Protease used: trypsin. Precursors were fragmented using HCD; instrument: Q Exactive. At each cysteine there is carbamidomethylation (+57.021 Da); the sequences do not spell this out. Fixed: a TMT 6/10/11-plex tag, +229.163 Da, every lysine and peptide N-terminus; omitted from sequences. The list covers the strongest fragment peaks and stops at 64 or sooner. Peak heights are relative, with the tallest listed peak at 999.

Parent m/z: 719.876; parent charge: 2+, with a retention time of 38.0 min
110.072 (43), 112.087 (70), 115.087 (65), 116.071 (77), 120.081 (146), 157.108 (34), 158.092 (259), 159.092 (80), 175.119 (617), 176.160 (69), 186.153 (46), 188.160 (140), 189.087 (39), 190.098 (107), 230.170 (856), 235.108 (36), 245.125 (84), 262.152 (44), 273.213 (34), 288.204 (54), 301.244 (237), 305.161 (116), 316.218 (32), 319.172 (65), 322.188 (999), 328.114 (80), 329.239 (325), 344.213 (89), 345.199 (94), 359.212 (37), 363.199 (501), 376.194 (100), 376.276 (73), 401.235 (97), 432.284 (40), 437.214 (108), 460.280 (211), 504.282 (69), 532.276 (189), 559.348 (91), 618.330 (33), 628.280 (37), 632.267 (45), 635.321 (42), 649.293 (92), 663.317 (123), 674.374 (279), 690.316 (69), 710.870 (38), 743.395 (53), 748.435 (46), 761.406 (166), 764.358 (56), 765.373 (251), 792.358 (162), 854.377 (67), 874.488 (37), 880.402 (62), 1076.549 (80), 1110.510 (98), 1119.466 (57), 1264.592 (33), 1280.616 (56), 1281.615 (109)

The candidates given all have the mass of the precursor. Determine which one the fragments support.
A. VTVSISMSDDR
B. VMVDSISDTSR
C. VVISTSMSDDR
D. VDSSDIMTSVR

B: VMVDSISDTSR. b and y ion matches: 3 for A, 13 for B, 3 for C and 4 for D.

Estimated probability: 99%
Peak labels: 230.170 (tag ion); 175.119 (y1); 363.199 (y3); 329.239 (b1); 674.374 (b4); 158.092 (y1-NH3); 765.373 (y7); 301.244 (a1); 460.280 (b2); 761.406 (b5); 1110.510 (y10); 559.348 (b3); 245.125 (y2-NH3); 1076.549 (b8); 112.087 (imm(R-NH3)); 880.402 (y8); 743.395 (b5-H2O); 262.152 (y2); 432.284 (a2); 189.087 (TS internal); 710.870 (prec-H2O(2+)); 874.488 (b6); 157.108 (y1-H2O)
Probable second peptide in the scan: NGMMEPDDFR, 2+, precursor 720.83. Ions: 322.188 (y2); 401.235 (b2); 437.214 (y3); 532.276 (b3); 649.293 (y5); 663.317 (b4); 792.358 (b5); 1119.466 (b8)